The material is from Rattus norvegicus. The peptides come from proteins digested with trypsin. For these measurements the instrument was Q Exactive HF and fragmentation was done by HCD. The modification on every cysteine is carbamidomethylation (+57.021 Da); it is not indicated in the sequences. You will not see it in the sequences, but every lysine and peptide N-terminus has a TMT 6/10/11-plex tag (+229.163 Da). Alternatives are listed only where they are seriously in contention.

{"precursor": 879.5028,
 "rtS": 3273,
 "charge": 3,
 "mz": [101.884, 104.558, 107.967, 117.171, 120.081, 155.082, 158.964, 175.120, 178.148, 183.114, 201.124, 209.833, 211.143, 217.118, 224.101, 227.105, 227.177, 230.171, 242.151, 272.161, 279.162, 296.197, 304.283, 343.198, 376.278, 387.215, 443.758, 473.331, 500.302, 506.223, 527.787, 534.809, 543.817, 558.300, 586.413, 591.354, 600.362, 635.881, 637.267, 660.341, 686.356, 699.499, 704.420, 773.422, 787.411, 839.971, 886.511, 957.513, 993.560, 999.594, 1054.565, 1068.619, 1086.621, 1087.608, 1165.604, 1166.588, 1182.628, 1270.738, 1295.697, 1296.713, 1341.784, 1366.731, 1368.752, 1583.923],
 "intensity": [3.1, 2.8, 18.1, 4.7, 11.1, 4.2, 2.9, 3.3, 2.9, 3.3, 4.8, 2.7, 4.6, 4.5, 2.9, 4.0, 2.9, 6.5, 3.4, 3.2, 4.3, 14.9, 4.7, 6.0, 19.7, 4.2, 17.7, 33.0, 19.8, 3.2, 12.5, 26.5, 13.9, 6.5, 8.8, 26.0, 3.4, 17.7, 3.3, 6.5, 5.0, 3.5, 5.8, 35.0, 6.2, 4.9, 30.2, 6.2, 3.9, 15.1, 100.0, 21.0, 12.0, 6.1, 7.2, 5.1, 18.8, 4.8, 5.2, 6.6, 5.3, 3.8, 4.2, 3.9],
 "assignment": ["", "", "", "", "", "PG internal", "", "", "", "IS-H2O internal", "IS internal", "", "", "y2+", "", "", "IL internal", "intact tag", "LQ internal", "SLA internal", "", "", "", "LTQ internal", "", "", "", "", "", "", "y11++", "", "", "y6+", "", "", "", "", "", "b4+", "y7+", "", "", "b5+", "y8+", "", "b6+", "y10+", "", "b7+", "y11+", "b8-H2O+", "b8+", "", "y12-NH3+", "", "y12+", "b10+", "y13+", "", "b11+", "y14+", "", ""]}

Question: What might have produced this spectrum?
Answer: TEEAILISLAALQPGLTQGGARPT
Match confidence: 99%

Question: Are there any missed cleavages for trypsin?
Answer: No.

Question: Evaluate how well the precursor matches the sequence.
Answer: Calculated m/z: 879.4989; error: +4.5 ppm.